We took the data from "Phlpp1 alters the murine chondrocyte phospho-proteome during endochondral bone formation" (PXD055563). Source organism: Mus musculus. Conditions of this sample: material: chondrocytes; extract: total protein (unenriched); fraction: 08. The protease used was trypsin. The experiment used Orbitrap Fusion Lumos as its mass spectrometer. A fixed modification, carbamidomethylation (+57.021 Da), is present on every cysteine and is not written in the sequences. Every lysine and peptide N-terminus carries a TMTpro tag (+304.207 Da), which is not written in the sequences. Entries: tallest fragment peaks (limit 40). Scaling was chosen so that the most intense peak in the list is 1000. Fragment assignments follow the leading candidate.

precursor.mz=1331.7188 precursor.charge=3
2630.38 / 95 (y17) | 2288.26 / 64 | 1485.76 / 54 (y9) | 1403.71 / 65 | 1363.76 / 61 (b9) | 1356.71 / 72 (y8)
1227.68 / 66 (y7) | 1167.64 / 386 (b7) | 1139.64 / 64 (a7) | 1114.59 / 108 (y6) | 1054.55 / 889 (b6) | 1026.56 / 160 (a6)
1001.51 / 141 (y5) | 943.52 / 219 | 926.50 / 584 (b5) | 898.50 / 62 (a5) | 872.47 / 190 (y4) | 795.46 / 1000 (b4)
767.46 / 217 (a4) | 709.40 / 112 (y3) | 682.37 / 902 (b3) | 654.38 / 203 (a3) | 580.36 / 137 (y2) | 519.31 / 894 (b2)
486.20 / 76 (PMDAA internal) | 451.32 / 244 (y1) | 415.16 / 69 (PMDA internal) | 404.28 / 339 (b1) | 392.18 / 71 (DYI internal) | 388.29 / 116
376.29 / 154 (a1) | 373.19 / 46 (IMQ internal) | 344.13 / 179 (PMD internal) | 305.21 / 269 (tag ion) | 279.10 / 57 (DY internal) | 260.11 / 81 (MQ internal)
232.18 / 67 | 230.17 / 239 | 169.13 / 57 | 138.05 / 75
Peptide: VDYIMQLPVPMDAALNKEELLEYEEK
Probability: 0.99
PTMs: only the fixed ones | Monoisotopic mass: 3992.1348 Da | Precursor mass error: -0.1 ppm | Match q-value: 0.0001 | From protein: Ubiquitin carboxyl-terminal hydrolase 5 (Usp5, P56399) | Location: 483-508 | Organism: Mus musculus | Neutral mass: 3992.135 Da